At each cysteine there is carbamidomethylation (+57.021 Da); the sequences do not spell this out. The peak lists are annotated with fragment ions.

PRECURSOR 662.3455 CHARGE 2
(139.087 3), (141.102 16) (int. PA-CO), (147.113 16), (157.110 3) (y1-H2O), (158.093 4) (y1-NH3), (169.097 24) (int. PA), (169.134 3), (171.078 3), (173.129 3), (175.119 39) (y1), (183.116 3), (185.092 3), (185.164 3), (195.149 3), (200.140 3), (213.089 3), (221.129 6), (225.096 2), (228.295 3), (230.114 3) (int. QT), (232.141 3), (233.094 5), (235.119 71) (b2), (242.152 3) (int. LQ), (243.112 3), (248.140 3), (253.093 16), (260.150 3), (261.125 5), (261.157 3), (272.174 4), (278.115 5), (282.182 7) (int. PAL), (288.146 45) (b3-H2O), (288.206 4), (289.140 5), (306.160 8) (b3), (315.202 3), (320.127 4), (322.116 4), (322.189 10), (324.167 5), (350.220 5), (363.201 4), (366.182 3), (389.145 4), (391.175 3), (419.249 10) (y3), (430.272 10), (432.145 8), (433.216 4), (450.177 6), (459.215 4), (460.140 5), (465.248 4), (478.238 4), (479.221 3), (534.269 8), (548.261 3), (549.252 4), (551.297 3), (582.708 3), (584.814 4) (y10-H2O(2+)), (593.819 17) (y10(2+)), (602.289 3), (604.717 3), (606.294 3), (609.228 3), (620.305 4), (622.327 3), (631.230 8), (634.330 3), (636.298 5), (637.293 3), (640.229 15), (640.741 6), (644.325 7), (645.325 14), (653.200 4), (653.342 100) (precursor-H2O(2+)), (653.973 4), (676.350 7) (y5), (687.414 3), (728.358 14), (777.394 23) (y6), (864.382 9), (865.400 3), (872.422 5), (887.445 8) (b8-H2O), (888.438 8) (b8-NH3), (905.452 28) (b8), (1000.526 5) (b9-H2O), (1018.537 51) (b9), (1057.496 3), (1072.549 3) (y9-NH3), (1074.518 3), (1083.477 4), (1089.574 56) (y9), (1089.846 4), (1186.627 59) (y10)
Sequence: HPALQTQEIMR - 0.99
Modifications: none; Molecular formula: C56H94N18O17S; Monoisotopic mass: 1322.6765 Da; Mass error: -0.0 ppm; Matched intensity: 62%; Bond coverage: 8 of 10; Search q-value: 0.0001; Precursor neutral mass: 1322.676 Da; Residues whose order the peaks leave open: L4-Q5, Q7-E8

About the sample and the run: Organism(s): Bombyx mori. Experimental condition: material: whole animal; time: egg, freshly laid (white); stage: egg. Peptides were generated by digestion with trypsin. Fragment spectra were generated by HCD and measured on Orbitrap Exploris 480.